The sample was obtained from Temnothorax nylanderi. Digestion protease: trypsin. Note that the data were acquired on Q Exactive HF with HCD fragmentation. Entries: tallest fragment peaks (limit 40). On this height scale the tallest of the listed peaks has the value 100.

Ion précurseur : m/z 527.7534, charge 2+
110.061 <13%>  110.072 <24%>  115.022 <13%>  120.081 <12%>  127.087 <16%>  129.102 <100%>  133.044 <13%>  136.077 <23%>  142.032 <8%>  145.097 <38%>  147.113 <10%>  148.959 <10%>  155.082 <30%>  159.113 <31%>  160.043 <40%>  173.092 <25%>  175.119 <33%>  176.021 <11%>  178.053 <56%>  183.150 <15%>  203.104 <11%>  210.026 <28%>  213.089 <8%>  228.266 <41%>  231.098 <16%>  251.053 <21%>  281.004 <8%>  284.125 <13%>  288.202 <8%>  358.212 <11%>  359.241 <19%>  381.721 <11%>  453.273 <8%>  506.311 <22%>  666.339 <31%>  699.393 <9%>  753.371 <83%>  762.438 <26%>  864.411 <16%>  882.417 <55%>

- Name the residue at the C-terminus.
  Arginine, written R.

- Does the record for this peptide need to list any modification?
  Yes, list carbamidomethylation on C5.

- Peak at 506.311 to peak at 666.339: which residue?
  The match is cysteine (C) with carbamidomethylation: gap 160.028, residue mass 160.031.

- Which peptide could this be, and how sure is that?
  ATESC(+57.02)FALR
How sure: 99%
Next best: none in contention

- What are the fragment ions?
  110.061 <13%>[unassigned]  110.072 <24%>[unassigned]  115.022 <13%>[unassigned]  120.081 <12%>[immonium F]  127.087 <16%>[unassigned]  129.102 <100%>[unassigned]  133.044 <13%>[immonium C(cam)]  136.077 <23%>[unassigned]  142.032 <8%>[unassigned]  145.097 <38%>[a2]  147.113 <10%>[unassigned]  148.959 <10%>[unassigned]  155.082 <30%>[b2-H2O]  159.113 <31%>[unassigned]  160.043 <40%>[unassigned]  173.092 <25%>[b2]  175.119 <33%>[y1]  176.021 <11%>[unassigned]  178.053 <56%>[unassigned]  183.150 <15%>[unassigned]  203.104 <11%>[unassigned]  210.026 <28%>[unassigned]  213.089 <8%>[unassigned]  228.266 <41%>[unassigned]  231.098 <16%>[unassigned]  251.053 <21%>[unassigned]  281.004 <8%>[unassigned]  284.125 <13%>[b3-H2O]  288.202 <8%>[y2]  358.212 <11%>[unassigned]  359.241 <19%>[y3]  381.721 <11%>[unassigned]  453.273 <8%>[unassigned]  506.311 <22%>[y4]  666.339 <31%>[y5]  699.393 <9%>[unassigned]  753.371 <83%>[y6]  762.438 <26%>[unassigned]  864.411 <16%>[y7-H2O]  882.417 <55%>[y7]